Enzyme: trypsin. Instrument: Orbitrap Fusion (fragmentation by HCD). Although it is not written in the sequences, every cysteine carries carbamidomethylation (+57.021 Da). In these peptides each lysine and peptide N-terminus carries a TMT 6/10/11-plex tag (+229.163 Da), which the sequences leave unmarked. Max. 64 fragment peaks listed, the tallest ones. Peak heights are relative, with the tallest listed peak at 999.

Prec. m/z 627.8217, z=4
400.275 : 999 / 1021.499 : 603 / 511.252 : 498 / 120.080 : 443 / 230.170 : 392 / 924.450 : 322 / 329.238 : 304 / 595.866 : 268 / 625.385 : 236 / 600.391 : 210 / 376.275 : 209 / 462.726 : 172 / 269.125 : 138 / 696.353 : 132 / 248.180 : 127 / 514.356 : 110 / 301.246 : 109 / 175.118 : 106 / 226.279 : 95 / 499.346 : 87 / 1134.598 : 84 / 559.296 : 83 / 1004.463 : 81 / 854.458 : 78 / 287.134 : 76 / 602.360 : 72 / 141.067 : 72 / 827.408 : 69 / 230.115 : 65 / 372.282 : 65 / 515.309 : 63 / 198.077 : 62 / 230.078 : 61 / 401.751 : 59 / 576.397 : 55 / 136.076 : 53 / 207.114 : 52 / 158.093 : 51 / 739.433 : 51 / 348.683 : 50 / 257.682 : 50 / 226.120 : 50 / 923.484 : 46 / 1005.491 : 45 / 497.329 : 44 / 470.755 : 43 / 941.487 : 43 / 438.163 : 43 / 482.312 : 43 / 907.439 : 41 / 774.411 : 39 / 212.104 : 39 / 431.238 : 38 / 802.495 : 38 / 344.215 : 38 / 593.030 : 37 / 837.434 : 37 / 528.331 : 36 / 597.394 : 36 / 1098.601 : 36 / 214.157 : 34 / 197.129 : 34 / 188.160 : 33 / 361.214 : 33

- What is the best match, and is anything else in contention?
  VAPQNDSFGTQLPPMHQQQR
How sure: 0.99
Not ruled out: none in contention

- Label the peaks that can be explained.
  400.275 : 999 [b(2)+] / 1021.499 : 603 [y(8)+] / 511.252 : 498 [y(8)++] / 120.080 : 443 [F immonium] / 230.170 : 392 [whole tag] / 924.450 : 322 [y(7)+] / 329.238 : 304 [b(1)+] / 595.866 : 268 [unassigned] / 625.385 : 236 [b(4)+] / 600.391 : 210 [unassigned] / 376.275 : 209 [unassigned] / 462.726 : 172 [y(7)++] / 269.125 : 138 [int. GTQ-H2O] / 696.353 : 132 [y(5)+] / 248.180 : 127 [unassigned] / 514.356 : 110 [unassigned] / 301.246 : 109 [a(1)+] / 175.118 : 106 [y(1)+] / 226.279 : 95 [unassigned] / 499.346 : 87 [unassigned] / 1134.598 : 84 [y(9)+] / 559.296 : 83 [y(4)+] / 1004.463 : 81 [y(8)-NH3+] / 854.458 : 78 [b(6)+] / 287.134 : 76 [int. GTQ] / 602.360 : 72 [unassigned] / 141.067 : 72 [unassigned] / 827.408 : 69 [y(6)+] / 230.115 : 65 [int. TQ] / 372.282 : 65 [a(2)+] / 515.309 : 63 [unassigned] / 198.077 : 62 [unassigned] / 230.078 : 61 [int. ND] / 401.751 : 59 [unassigned] / 576.397 : 55 [unassigned] / 136.076 : 53 [unassigned] / 207.114 : 52 [unassigned] / 158.093 : 51 [y(1)-NH3+] / 739.433 : 51 [b(5)+] / 348.683 : 50 [y(5)++] / 257.682 : 50 [unassigned] / 226.120 : 50 [int. PQ] / 923.484 : 46 [b(7)-H2O+] / 1005.491 : 45 [unassigned] / 497.329 : 44 [b(3)+] / 470.755 : 43 [unassigned] / 941.487 : 43 [b(7)+] / 438.163 : 43 [unassigned] / 482.312 : 43 [unassigned] / 907.439 : 41 [unassigned] / 774.411 : 39 [unassigned] / 212.104 : 39 [int. TQ-H2O] / 431.238 : 38 [y(3)+] / 802.495 : 38 [unassigned] / 344.215 : 38 [unassigned] / 593.030 : 37 [unassigned] / 837.434 : 37 [b(6)-NH3+] / 528.331 : 36 [unassigned] / 597.394 : 36 [a(4)+] / 1098.601 : 36 [unassigned] / 214.157 : 34 [unassigned] / 197.129 : 34 [unassigned] / 188.160 : 33 [unassigned] / 361.214 : 33 [unassigned]

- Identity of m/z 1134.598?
  At m/z 1134.598 the ion is y(9)+, which denotes the last 9 residues (LPPMHQQQR), charge 1+.

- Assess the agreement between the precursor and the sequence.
  m/z calculated: 627.8208. Resulting error: +1.4 ppm.

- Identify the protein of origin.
  Isoform 2 of Far upstream element-binding protein 1 (FUBP1, Q96AE4-2), residues 78 to 97.

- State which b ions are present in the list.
  b1, b2, b3, b4, b5, b6 and b7.